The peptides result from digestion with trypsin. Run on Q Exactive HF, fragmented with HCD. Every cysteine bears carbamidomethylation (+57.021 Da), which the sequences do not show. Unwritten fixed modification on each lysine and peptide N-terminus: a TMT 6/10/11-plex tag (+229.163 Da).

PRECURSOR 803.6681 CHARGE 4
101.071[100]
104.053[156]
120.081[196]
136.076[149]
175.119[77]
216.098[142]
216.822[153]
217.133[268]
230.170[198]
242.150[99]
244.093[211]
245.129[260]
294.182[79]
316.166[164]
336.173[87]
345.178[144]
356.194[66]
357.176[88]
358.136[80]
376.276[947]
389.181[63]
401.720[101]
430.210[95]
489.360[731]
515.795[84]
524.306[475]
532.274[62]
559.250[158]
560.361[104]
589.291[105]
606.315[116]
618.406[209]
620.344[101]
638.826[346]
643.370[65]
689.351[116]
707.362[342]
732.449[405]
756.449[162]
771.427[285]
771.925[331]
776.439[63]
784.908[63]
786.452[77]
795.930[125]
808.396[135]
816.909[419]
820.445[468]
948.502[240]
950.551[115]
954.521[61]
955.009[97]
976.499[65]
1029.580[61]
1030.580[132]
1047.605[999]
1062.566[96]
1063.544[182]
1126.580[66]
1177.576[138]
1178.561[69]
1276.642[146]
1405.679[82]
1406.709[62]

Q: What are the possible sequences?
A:
* M(ox)QTTIQDNVENLQSSMVPFANELK, probability 0.99

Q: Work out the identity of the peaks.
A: Q immonium (101.07), M immonium (104.05), F immonium (120.08), int QS (216.10), int PF-CO (217.13), tag ion (230.17), int IQ (242.15), int QD (244.09), int PF (245.13), int PFA (316.17), int NLQ (356.19), int IQD (357.18), int QDN (358.14), y(1) (376.28), int PFAN (430.21), y(2) (489.36), y(7)-NH3++ (515.80), y(7)++ (524.31), int PFANE (559.25), b(3)-NH3 (589.29), b(3) (606.32), y(3) (618.41), b(4)-H2O (689.35), b(4) (707.36), y(4) (732.45), b(5)-CH4SO (756.45), y(5)-NH3 (786.45), b(5) (820.45), b(6) (948.50), y(6) (950.55), y(7)-NH3 (1030.58), y(7) (1047.61), b(8) (1177.58), b(9) (1276.64), b(10) (1405.68)

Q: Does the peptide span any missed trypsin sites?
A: No.

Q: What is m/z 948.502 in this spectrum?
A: The m/z 948.502 peak is b(6), meaning the first 6 residues (MQTTIQ), charge 1+.

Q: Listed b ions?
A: b3, b4, b5, b6, b8, b9 and b10.